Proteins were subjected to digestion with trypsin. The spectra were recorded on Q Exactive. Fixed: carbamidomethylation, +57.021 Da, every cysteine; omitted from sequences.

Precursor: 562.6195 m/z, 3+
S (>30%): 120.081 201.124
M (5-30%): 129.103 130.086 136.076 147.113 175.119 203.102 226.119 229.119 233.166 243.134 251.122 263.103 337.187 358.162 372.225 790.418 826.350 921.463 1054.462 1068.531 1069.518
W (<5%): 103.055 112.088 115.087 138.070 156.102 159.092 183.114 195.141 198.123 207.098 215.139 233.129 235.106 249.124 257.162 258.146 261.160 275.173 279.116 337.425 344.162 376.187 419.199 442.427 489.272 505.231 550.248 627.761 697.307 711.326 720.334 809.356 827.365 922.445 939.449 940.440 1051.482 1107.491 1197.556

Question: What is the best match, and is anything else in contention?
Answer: LFDIEFMFRDPQK
Match confidence: high
Also possible: none

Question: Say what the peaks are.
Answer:
147.113 y(1)
275.173 y(2)
372.225 y(3)
790.418 y(6)
921.463 y(7)
1068.531 y(8)
261.160 b(2)
376.187 b(3)
489.272 b(4)
129.103 y(1)-H2O
130.086 y(1)-NH3
257.162 y(2)-H2O
258.146 y(2)-NH3
233.166 a(2)
198.123 internal PQ-CO
201.124 internal DI-CO
215.139 internal IE-CO
226.119 internal PQ
229.119 internal DI
235.106 internal FD-CO
243.134 internal IE
251.122 internal FM-CO
263.103 internal FD
279.116 internal FM
358.162 internal DIE
505.231 internal FDIE
550.248 internal MFRD
112.088 imm R-NH3
120.081 imm F

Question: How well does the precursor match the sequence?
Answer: A theoretical m/z of 562.6167 puts the error at +5.0 ppm.

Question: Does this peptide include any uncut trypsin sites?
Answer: 1 in total, after R9.

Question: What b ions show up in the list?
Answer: b2, b3 and b4.

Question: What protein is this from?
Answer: Uncharacterized protein (FUT82_04710, A0A0B7GT66, Treponema phagedenis), residues 40 to 52.